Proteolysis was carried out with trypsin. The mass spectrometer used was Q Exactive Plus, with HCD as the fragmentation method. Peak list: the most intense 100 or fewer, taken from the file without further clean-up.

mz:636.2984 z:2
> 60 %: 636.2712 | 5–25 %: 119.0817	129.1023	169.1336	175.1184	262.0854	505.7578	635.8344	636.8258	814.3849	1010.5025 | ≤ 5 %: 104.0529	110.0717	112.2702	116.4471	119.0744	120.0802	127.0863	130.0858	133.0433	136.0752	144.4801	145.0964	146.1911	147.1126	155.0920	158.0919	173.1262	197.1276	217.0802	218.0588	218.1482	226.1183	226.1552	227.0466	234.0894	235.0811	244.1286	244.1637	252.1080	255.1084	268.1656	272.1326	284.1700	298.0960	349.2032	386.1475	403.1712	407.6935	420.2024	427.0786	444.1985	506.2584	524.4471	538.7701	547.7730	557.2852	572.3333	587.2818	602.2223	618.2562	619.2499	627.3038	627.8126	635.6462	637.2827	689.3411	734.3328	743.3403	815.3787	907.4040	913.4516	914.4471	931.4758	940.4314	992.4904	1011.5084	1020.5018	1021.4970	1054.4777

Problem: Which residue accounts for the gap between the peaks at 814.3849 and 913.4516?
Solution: The gap equals 99.0667 and corresponds to valine (V), which has a residue mass of 99.0684.

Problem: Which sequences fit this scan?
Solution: TC[Carbamidomethyl]PVAGEIC[Carbamidomethyl]HK [99%]

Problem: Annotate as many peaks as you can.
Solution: {"110.0717": "immonium H", "129.1023": "y1-H2O", "130.0858": "y1-NH3", "133.0433": "immonium C(cam)", "147.1126": "y1", "234.0894": "a2", "262.0854": "b2", "268.1656": "int PVA", "284.1700": "y2", "407.6935": "y7^2", "444.1985": "y3", "505.7578": "y9^2", "506.2584": "y9^2 13C", "557.2852": "y4", "743.3403": "y6", "814.3849": "y7", "913.4516": "y8", "914.4471": "y8 13C", "992.4904": "y9-H2O", "1010.5025": "y9", "1011.5084": "y9 13C"}